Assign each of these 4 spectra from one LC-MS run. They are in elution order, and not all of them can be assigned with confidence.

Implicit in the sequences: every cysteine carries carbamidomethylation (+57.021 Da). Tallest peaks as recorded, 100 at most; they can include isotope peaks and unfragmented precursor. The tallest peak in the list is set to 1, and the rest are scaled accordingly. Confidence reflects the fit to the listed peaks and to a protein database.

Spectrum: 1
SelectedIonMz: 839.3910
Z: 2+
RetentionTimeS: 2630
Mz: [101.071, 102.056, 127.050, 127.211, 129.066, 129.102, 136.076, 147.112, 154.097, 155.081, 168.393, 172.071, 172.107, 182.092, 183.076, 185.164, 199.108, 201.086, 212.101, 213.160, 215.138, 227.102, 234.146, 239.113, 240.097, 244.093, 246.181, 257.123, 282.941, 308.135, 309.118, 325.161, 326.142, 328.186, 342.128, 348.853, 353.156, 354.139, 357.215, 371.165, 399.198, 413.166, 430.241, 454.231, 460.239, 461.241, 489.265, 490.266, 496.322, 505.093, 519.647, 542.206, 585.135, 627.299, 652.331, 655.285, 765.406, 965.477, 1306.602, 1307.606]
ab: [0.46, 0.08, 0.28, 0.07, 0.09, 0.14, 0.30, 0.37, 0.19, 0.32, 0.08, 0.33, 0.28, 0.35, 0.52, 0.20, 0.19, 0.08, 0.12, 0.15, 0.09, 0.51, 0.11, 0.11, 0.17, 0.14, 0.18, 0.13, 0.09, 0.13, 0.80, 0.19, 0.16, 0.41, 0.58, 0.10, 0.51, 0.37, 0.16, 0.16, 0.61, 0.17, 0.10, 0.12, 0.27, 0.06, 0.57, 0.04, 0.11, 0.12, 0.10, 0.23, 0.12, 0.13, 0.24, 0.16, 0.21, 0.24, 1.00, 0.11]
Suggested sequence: QAGNPEDAELYDQVK with an M+1 precursor
Chance of being right: 99%
Explained intensity: 65%; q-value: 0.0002
Ions assigned: 147.11: y1 | 246.18: y2 | 489.27: y4 | 652.33: y5 | 765.41: y6 | 965.48: y8 | 1306.60: y11 | 257.12: b3 | 371.17: b4 | 129.10: y1-H2O | 357.22: y3-NH3 | 182.09: b2-H2O | 183.08: b2-NH3 | 239.11: b3-H2O | 240.10: b3-NH3 | 353.16: b4-H2O | 354.14: b4-NH3 | 101.07: a1 | 172.11: a2 | 129.07: internal AG | 172.07: internal GN | 199.11: internal PE-CO | 201.09: internal AE | 212.10: internal NP | 227.10: internal PE | 244.09: internal DQ | 342.13: internal PED | 413.17: internal PEDA | 542.21: internal PEDAE | 655.29: internal PEDAEL | 102.06: Imm-E | 136.08: Imm-Y | 490.27: y4 M+1 | 1307.61: y11 M+1

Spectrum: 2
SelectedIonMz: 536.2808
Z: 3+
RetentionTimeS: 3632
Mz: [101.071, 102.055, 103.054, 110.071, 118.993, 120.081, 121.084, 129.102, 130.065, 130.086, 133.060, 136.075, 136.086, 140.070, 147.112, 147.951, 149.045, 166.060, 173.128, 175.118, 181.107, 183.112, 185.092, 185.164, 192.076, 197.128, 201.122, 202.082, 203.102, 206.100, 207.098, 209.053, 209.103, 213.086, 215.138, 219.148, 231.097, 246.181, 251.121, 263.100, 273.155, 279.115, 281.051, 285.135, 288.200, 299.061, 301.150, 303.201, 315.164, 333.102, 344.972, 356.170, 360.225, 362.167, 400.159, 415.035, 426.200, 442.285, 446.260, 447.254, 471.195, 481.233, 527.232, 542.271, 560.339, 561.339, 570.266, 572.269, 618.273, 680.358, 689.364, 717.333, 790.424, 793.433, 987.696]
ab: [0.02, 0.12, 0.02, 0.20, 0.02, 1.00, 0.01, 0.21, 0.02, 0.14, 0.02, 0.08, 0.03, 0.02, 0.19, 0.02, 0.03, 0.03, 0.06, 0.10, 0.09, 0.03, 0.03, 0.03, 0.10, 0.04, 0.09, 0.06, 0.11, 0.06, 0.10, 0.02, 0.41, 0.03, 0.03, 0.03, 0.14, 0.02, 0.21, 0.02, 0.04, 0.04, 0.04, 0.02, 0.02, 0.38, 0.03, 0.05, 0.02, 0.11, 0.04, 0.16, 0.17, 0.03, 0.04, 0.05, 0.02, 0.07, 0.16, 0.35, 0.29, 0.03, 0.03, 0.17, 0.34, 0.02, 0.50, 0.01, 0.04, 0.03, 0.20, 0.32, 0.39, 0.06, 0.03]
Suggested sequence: AHFDVFVTELSGGVK with an M+1 precursor
Chance of being right: 99%
Explained intensity: 70%; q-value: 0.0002
Ions assigned: 147.11: y1 | 246.18: y2 | 303.20: y3 | 360.23: y4 | 447.25: y5 | 560.34: y6 | 790.42: y8 | 209.10: b2 | 356.17: b3 | 471.20: b4 | 570.27: b5 | 717.33: b6 | 129.10: y1-H2O | 130.09: y1-NH3 | 181.11: a2 | 542.27: a5 | 173.13: internal VT-CO | 183.11: internal VT-H2O | 201.12: internal VT | 202.08: internal SGG | 203.10: internal TE-CO | 213.09: internal TE-H2O | 231.10: internal TE | 263.10: internal FD | 285.14: internal HF | 301.15: internal SGGV | 315.16: internal LSGG | 400.16: internal HFD | 102.06: Imm-E | 110.07: Imm-H | 120.08: Imm-F | 121.08: Imm-F M+1 | 561.34: y6 M+1

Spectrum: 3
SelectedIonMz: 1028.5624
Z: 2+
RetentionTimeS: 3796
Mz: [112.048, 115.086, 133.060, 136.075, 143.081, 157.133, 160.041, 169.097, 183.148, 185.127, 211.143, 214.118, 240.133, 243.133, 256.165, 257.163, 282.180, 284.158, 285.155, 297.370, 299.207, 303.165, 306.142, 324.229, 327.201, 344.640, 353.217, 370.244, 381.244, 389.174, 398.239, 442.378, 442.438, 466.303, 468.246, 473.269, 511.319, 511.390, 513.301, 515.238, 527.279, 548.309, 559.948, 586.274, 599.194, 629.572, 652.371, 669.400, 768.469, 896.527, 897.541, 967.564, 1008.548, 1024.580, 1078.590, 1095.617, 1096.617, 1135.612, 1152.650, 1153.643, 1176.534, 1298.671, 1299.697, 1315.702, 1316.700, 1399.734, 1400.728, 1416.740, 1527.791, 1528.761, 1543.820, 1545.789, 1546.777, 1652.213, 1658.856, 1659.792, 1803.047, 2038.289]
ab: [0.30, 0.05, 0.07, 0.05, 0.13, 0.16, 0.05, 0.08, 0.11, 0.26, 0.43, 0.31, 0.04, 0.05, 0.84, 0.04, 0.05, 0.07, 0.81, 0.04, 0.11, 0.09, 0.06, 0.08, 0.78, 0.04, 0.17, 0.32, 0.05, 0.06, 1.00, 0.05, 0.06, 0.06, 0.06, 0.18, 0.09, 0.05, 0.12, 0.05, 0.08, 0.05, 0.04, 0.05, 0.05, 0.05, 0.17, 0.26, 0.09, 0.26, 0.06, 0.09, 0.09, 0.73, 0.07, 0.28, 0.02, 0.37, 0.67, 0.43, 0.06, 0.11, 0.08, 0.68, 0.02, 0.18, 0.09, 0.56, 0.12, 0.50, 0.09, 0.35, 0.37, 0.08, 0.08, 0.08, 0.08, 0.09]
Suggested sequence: AAIAAIETYGAGAGAVRPIIGN
Chance of being right: 99%
Explained intensity: 76%; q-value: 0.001
Ions assigned: 133.06: y1 | 303.17: y3 | 513.30: y5 | 669.40: y6 | 768.47: y7 | 896.53: y9 | 967.56: y10 | 1024.58: y11 | 1095.62: y12 | 548.31: y12++ | 1152.65: y13 | 1315.70: y14 | 1416.74: y15 | 1545.79: y16 | 1658.86: y17 | 143.08: b2 | 256.17: b3 | 327.20: b4 | 398.24: b5 | 511.32: b6 | 1543.82: b17 | 285.16: y3-H2O | 652.37: y6-NH3 | 1078.59: y12-NH3 | 1135.61: y13-NH3 | 1298.67: y14-NH3 | 1399.73: y15-NH3 | 1527.79: y16-H2O | 1528.76: y16-NH3 | 115.09: a2 | 299.21: a4 | 370.24: a5 | 157.13: internal AI-CO | 183.15: internal PI-CO | 185.13: internal AI | 211.14: internal PI | 243.13: internal IE | 324.23: internal PII | 136.08: Imm-Y | 1096.62: y12 M+1 | 1316.70: y14 M+1 | 1400.73: y15-NH3 M+1

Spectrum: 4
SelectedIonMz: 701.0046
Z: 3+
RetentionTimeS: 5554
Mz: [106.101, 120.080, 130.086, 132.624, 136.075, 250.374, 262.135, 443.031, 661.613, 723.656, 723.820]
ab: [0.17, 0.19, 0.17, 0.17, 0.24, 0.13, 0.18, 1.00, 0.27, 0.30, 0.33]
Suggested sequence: N[+0.9840]GVTWTITLTAYAAEMGGDK with an M+1 precursor
Chance of being right: 25%
Close rivals: something unlisted, probability 75%
Ions assigned: 262.14: y2 | 130.09: y1-NH3 | 136.08: Imm-Y

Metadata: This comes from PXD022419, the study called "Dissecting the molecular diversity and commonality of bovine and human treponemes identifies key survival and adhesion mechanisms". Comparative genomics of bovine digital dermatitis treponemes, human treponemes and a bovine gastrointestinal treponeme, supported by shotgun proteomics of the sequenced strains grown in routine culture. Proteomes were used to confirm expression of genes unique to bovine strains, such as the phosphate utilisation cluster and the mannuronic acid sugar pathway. Sample conditions: material: cell pellet. Protein digestion was performed with trypsin. Measured on Q Exactive.